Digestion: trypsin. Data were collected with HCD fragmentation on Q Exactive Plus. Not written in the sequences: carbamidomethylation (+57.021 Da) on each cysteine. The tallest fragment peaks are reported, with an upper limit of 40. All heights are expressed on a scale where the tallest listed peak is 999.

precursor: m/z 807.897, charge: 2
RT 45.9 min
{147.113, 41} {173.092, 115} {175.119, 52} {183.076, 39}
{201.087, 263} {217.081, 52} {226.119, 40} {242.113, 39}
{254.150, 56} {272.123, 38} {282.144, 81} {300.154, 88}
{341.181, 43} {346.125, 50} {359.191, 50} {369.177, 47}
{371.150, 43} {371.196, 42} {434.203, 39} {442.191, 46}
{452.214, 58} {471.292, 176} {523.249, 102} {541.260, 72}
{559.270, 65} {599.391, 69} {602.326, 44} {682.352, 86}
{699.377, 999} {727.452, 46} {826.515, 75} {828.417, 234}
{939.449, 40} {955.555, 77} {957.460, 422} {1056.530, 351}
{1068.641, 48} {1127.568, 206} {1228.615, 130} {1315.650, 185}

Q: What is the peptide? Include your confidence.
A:
- EAVSTAVEEPPTTQR - 0.90

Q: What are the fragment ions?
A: 175.119 (y1); 602.326 (y5); 699.377 (y6); 828.417 (y7); 957.460 (y8); 1056.530 (y9); 1127.568 (y10); 1228.615 (y11); 1315.650 (y12); 201.087 (b2); 300.154 (b3); 559.270 (b6); 682.352 (y6-NH3); 939.449 (y8-H2O); 183.076 (b2-H2O); 282.144 (b3-H2O); 369.177 (b4-H2O); 541.260 (b6-H2O); 173.092 (a2); 359.191 (int AVST)
Probable co-eluting peptide: AESEELEVQKPQVK, charge 2, m/z 807.42; its peaks: 147.113 (y1); 471.292 (y4); 599.391 (y5); 826.515 (y7); 955.555 (y8); 1068.641 (y9)